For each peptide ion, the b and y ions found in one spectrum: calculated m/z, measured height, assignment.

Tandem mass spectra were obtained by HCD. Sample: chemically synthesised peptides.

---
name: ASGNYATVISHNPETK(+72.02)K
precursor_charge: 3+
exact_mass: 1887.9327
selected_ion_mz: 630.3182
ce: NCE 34
productMz: [147.113, 159.076, 216.098, 330.141, 337.690, 347.229, 448.277, 463.241, 493.204, 506.757, 563.299, 577.319, 612.833, 663.357, 674.372, 698.875, 780.407, 788.415, 837.428, 865.939, 871.921, 909.455, 925.474, 1012.506, 1125.590, 1224.658, 1325.706, 1396.743]
I: [17, 41, 2, 14, 4, 30, 27, 15, 11, 22, 31, 4, 23, 46, 100, 61, 22, 49, 4, 15, 2, 10, 34, 81, 52, 16, 18, 9]
assignment: ["y1", "b2", "b3", "b4", "y5^2+", "y2", "y3", "y7^2+", "b5", "y8^2+", "y9^2+", "y4", "y10^2+", "y11^2+", "y5", "y12^2+", "y13^2+", "y6", "y14^2+", "y15^2+", "b16^2+", "y16^2+", "y7", "y8", "y9", "y10", "y11", "y12"]

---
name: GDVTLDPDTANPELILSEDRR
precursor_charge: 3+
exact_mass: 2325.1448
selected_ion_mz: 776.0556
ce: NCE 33
productMz: [166.114, 173.056, 175.119, 272.124, 331.220, 373.172, 446.247, 486.256, 601.283, 614.338, 671.360, 706.878, 757.402, 775.406, 814.916, 863.442, 920.955, 977.497, 1001.574, 1028.021, 1227.669]
I: [1, 2, 10, 8, 14, 13, 1, 2, 2, 7, 3, 3, 27, 1, 4, 100, 16, 7, 1, 5, 2]
assignment: ["y2^2+", "b2", "y1", "b3", "y2", "b4", "y3", "b5", "b6", "y10^2+", "y11^2+", "y12^2+", "y13^2+", "y6", "y14^2+", "y15^2+", "y16^2+", "y17^2+", "y8", "y18^2+", "y10"]

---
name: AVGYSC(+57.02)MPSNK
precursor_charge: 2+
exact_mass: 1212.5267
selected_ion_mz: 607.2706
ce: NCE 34
productMz: [147.113, 171.113, 228.134, 261.156, 348.188, 391.198, 445.241, 576.281, 736.312, 823.344, 986.407, 1043.428]
I: [14, 38, 18, 11, 8, 2, 100, 17, 15, 49, 9, 75]
assignment: ["y1", "b2", "b3", "y2", "y3", "b4", "y4", "y5", "y6", "y7", "y8", "y9"]

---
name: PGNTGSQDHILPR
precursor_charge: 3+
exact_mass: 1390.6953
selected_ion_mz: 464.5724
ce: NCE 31
productMz: [155.081, 175.119, 269.124, 272.172, 318.203, 370.172, 375.716, 385.256, 427.194, 439.746, 447.689, 483.262, 498.340, 504.231, 511.773, 562.296, 609.299, 619.318, 635.399, 647.829, 750.426, 757.311, 878.484, 894.370, 965.516, 1007.454, 1022.538, 1123.585]
I: [45, 100, 12, 61, 12, 2, 3, 47, 2, 8, 13, 16, 20, 2, 28, 24, 1, 24, 18, 39, 14, 8, 1, 4, 6, 1, 9, 1]
assignment: ["b2", "y1", "b3", "y2", "y5^2+", "b4", "y6^2+", "y3", "b5", "y7^2+", "b9^2+", "y8^2+", "y4", "b10^2+", "y9^2+", "y10^2+", "b12^2+", "y11^2+", "y5", "y12^2+", "y6", "b8", "y7", "b9", "y8", "b10", "y9", "y10"]

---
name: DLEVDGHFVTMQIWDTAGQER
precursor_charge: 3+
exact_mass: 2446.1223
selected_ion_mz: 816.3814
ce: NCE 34
productMz: [175.119, 229.118, 304.162, 489.242, 560.279, 661.326, 776.353, 962.433, 1075.517, 1203.575]
I: [67, 33, 25, 22, 14, 64, 61, 100, 34, 40]
assignment: ["y1", "b2", "y2", "y4", "y5", "y6", "y7", "y8", "y9", "y10"]